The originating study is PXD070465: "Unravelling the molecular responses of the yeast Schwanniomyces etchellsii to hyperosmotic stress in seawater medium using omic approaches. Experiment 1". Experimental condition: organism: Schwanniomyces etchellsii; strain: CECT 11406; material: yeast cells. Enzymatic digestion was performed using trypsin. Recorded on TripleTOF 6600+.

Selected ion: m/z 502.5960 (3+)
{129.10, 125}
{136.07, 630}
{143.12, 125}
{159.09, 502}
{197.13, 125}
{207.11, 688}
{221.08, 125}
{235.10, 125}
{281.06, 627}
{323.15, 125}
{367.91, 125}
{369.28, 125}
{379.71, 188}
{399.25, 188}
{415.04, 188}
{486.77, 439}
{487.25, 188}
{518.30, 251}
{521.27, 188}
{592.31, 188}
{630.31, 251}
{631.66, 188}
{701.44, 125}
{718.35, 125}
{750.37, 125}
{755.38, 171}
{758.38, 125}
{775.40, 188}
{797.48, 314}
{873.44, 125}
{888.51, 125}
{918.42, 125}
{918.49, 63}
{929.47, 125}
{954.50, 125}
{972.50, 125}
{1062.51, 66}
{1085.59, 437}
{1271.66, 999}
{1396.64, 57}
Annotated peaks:
136.07  Y immonium
159.09  W immonium
207.11  a2
235.10  b2
379.71  y7^2+
630.31  y6
972.50  y9
1062.51  b9
1085.59  y10
1271.66  y11
ID: AYWLDVKEGTPAR
Certainty: 99%
Molecular formula: C69H104N18O20
Error: -0.8 ppm
Matched intensity: 43%
Cleavages seen: 6 of 12
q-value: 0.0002
Observed mass: 1504.766 Da
Residues whose order the peaks leave open: A1-Y2, D5-V6, E8-G9, T10-R13